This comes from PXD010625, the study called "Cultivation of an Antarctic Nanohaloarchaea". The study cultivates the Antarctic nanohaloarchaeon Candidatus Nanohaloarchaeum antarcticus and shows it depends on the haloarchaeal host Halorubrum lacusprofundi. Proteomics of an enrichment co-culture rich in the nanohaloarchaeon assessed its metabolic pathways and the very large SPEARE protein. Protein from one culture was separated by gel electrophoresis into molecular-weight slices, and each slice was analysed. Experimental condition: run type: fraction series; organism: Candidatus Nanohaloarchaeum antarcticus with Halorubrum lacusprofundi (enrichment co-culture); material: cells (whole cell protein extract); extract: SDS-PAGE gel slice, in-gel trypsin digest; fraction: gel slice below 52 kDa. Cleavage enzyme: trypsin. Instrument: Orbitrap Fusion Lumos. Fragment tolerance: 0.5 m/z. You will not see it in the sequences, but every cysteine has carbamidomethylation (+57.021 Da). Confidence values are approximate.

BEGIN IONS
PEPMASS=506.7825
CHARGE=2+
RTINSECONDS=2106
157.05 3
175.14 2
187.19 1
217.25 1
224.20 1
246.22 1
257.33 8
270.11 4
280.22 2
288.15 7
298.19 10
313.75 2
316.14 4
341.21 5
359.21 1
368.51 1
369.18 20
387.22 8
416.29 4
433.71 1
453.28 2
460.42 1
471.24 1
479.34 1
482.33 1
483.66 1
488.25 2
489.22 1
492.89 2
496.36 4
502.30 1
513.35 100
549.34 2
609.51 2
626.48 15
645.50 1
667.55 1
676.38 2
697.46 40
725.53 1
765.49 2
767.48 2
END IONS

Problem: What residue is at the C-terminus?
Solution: That is arginine (R).

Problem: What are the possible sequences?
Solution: EWALPGIAR
Confidence: 99%

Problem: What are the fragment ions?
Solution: 416.29 (y4), 513.35 (y5), 257.33 (y5 2+), 626.48 (y6), 313.75 (y6 2+), 697.46 (y7), 316.14 (b2), 387.22 (b3), 767.48 (b7), 157.05 (y1-H2O), 341.21 (y3-H2O), 496.36 (y5-NH3), 609.51 (y6-NH3), 298.19 (b2-H2O), 369.18 (b3-H2O), 288.15 (a2)

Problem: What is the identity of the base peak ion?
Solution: Assignment for m/z 513.35: y5, i.e. the last 5 residues (PGIAR), charge 1+.

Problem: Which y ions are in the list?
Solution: y4, y5, y6 and y7.

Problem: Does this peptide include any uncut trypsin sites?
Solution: No.